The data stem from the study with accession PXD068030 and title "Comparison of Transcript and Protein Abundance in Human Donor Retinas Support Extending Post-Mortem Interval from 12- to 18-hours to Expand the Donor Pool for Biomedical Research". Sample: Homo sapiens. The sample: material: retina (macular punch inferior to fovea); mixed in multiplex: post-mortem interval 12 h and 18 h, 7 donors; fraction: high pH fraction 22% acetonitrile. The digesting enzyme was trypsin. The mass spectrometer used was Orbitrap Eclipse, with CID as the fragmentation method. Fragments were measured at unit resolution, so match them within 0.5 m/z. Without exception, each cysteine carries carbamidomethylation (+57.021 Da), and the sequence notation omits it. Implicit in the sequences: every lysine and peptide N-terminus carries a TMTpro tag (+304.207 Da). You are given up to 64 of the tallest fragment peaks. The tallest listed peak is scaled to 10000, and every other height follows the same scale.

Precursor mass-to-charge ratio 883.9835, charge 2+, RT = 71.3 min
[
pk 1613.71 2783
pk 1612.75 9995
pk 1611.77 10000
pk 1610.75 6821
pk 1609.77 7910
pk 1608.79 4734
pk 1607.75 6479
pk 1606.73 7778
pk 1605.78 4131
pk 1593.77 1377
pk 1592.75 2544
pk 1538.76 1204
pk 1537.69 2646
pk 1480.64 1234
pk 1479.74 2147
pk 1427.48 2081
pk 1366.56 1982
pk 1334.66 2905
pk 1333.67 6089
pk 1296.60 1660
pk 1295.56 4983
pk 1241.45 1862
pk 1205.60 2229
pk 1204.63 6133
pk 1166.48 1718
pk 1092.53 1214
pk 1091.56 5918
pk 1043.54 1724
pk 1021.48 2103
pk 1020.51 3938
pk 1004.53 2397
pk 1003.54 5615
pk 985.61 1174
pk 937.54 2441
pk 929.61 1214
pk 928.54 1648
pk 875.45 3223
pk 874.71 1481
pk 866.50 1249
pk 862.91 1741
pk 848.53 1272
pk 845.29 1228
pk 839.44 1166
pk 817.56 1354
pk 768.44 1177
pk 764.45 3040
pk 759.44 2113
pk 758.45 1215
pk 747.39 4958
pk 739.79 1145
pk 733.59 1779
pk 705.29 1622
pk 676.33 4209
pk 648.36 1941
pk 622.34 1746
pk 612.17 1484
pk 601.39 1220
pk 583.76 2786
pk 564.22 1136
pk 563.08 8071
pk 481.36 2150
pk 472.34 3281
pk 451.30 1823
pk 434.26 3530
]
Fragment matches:
ion	m/z
b1	434.26
y4	472.34
y5	601.39
a3	648.36
b3	676.33
b4	747.39
y6	764.45
b6	1003.54
b6 M+1	1004.53
y8	1020.51
y8 M+1	1021.48
y9	1091.56
y9 M+1	1092.53
b7	1166.48
y10	1204.63
y10 M+1	1205.60
b8	1295.56
b8 M+1	1296.60
y11	1333.67
y11 M+1	1334.66
b9	1366.56
b10	1479.74
b10 M+1	1480.64
b11	1592.75
b11 M+1	1593.77
Best match: EELAQQYEAILR
Certainty: almost certain
Monoisotopic mass: 1765.9535 Da; Precursor mass error: -0.6 ppm; Protein match: Synaptic vesicle glycoprotein 2A (SV2A, Q7L0J3); Organism: Homo sapiens